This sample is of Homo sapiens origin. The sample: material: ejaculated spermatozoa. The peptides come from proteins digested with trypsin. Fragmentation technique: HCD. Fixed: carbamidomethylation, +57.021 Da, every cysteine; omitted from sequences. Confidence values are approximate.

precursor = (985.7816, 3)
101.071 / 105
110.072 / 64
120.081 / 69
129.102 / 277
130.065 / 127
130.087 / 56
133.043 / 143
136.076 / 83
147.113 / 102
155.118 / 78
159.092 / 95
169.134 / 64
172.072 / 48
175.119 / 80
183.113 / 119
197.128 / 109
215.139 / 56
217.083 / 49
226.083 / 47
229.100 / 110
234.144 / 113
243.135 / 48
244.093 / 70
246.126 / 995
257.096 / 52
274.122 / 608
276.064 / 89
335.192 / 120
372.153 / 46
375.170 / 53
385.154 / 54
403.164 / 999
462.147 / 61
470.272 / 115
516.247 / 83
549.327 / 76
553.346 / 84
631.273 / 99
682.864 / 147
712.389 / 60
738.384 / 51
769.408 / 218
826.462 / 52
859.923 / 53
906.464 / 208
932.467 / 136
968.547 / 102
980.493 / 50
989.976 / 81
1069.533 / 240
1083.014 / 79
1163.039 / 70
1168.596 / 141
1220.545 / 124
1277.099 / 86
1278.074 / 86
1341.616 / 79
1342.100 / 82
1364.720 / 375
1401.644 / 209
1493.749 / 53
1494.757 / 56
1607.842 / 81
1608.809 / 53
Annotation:
ion	m/z
y1	147.11
y2	234.14
y3	335.19
y5	549.33
y6	712.39
y7	769.41
y8	906.46
y9	1069.53
y10	1168.60
y12	1364.72
y12^2	682.86
y13	1493.75
y17^2	932.47
y18^2	989.98
y19^2	1083.01
y20^2	1163.04
y21^2	1220.55
y22^2	1277.10
y23^2	1341.62
b2	274.12
b3	403.16
b4	516.25
b5	631.27
y1-H2O	129.10
y1-NH3	130.09
y3-H2O^2	159.09
y13-H2O^2	738.38
y15-NH3^2	859.92
b3-H2O	385.15
a1	133.04
a2	246.13
a3	375.17
internal-PV-CO	169.13
internal-PV	197.13
internal-TL	215.14
internal-NE-H2O	226.08
internal-LE	243.14
internal-NE	244.09
internal-DC	276.06
internal-QNE	372.15
internal-DCW	462.15
imm Q	101.07
imm H	110.07
imm Y	136.08
y13 isotope	1494.76
Candidates:
1) CLEIDCWDGAQNEPVVYHGYTLTSK (prob. 0.99)
Elemental formula: C129H191N33O43S2
Intensity explained: 81%
Bond coverage: 18 of 24
Protein: 1-phosphatidylinositol 4,5-bisphosphate phosphodiesterase zeta-1 (PLCZ1, Q86YW0)
Protein positions: 198-222
Organism: Homo sapiens
Stretches of unproven order: C1-L2, G9-N12, P14-V15, T21-L22